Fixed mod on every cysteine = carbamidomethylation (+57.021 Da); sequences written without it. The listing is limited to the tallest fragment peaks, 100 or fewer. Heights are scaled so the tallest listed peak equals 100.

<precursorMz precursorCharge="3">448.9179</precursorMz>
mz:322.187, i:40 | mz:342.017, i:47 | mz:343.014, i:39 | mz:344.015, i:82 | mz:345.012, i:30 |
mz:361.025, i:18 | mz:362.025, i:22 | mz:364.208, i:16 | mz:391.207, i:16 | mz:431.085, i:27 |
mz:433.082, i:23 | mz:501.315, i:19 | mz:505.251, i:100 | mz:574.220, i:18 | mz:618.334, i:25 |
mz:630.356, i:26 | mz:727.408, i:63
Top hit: RAYNLPENVLR
Posterior probability: 99%
Elemental formula: C59H97N19O17 | Error: +0.7 ppm | Backbone bonds with an ion: 5 of 10 | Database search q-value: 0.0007 | Measured neutral mass: 1343.732 Da
Fragment matches: [(364.208, "y6++"), (391.207, "b3"), (501.315, "y4"), (505.251, "b4"), (618.334, "b5"), (630.356, "y5"), (727.408, "y6")]

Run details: The sample: material: biological traces on historical clothing; extract: SDS-PAGE single band, trypsin digest. Digestion: trypsin. Spectra were acquired on Orbitrap Astral.